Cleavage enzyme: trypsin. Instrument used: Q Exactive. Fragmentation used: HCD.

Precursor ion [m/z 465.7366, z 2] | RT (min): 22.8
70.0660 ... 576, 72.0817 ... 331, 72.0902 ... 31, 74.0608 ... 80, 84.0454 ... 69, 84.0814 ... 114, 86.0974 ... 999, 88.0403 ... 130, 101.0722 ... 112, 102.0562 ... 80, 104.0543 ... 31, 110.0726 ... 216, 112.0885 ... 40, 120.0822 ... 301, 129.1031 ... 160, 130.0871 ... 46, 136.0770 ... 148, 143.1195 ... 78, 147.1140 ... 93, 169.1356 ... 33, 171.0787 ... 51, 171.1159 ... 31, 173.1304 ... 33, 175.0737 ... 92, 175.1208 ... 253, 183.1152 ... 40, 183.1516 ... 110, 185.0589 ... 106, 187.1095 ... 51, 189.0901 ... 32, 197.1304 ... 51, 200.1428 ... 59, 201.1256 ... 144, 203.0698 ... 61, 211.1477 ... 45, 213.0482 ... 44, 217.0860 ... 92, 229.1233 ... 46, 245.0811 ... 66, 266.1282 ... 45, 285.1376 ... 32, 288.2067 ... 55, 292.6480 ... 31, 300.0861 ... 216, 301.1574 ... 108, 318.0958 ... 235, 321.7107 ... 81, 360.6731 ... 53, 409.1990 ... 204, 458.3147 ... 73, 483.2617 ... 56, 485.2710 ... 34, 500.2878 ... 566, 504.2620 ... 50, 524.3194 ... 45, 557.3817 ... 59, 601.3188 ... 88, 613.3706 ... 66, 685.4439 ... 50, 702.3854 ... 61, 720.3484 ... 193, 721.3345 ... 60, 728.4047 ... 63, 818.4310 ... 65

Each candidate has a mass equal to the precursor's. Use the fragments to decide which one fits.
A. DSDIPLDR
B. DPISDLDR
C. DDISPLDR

A, that is, DSDIPLDR. Counting the matched b and y ions gives 6 for A, 1 for B and 2 for C.

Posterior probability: 95%
Explained peaks:
175.1208: y1 +R
500.2878: y4 +PLD
613.3706: y5 +I
728.4047: y6 +D
203.0698: b2 +DS
318.0958: b3 +D
483.2617: y4-NH3
185.0589: b2-H2O
300.0861: b3-H2O
88.0403: a1
175.0737: a2
183.1516: internal IP-CO
211.1477: internal IP
70.0660: P immonium
86.0974: L/I immonium
112.0885: R-NH3 immonium